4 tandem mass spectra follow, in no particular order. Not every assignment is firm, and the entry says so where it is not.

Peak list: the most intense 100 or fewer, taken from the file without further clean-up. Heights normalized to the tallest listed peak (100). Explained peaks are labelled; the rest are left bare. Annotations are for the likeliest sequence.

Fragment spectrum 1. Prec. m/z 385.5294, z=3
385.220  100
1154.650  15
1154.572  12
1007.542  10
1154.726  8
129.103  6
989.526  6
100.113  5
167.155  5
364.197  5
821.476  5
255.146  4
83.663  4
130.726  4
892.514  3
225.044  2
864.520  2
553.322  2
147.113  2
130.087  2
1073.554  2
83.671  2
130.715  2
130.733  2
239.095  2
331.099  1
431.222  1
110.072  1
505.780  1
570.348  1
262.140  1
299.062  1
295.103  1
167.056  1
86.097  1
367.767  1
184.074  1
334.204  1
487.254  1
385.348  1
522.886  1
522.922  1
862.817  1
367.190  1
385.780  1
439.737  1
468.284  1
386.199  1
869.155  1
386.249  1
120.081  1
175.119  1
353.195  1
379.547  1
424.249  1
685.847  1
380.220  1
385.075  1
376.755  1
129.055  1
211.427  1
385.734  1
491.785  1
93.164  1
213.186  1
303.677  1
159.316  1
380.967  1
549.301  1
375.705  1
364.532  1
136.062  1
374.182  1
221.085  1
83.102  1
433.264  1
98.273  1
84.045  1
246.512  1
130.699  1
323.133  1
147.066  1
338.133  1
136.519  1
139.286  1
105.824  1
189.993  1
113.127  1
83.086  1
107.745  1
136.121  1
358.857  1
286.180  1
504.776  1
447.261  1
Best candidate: no reliable match

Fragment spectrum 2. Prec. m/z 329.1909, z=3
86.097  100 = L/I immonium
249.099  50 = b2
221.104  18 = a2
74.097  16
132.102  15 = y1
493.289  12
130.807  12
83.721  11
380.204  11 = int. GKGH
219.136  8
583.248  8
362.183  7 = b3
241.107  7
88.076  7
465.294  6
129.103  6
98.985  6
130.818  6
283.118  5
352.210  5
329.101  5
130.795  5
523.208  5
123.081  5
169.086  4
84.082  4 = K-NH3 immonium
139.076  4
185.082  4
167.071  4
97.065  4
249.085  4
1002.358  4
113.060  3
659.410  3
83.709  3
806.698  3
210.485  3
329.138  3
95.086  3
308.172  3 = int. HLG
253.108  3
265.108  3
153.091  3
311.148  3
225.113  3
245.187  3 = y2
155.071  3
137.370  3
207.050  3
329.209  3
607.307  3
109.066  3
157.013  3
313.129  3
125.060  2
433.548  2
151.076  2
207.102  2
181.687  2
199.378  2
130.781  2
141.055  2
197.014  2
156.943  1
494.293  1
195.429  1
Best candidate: (pyro)-QHLGKGHLL
Confidence: leaning
Also possible: n/a

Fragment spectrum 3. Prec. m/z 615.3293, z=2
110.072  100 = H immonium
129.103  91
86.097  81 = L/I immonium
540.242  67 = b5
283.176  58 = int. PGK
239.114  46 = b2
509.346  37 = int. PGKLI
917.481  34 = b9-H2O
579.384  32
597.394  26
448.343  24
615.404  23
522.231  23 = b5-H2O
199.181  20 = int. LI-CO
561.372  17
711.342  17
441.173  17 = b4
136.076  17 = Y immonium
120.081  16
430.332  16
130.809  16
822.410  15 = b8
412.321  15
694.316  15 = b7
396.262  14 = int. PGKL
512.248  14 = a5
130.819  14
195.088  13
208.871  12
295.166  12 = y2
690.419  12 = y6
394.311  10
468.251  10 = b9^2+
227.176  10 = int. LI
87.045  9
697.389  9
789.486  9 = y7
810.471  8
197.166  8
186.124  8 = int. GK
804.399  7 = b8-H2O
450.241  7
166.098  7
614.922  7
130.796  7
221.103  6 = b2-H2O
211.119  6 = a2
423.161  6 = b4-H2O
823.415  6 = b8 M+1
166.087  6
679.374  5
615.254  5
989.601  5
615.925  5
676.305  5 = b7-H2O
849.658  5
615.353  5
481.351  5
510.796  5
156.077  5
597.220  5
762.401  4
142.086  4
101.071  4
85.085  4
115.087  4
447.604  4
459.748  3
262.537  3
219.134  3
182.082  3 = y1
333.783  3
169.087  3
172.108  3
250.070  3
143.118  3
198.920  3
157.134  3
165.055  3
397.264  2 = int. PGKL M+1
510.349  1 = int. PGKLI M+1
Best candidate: HTSDVPGKLIY
Confidence: confident
Also possible: n/a
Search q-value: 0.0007
Organism: Homo sapiens

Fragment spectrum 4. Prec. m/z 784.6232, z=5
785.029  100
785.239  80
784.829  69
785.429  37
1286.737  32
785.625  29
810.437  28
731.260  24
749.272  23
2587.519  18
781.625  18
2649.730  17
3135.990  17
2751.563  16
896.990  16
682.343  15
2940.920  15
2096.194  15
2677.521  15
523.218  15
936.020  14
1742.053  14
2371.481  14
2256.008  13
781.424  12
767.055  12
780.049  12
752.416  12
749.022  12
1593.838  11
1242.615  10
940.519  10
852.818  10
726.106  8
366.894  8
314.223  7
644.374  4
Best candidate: no confident match

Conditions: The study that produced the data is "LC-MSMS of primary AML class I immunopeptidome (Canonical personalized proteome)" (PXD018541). Sample source (organism): Homo sapiens. The workflow contained no protease digestion step. The mass spectrometer was Q Exactive HF.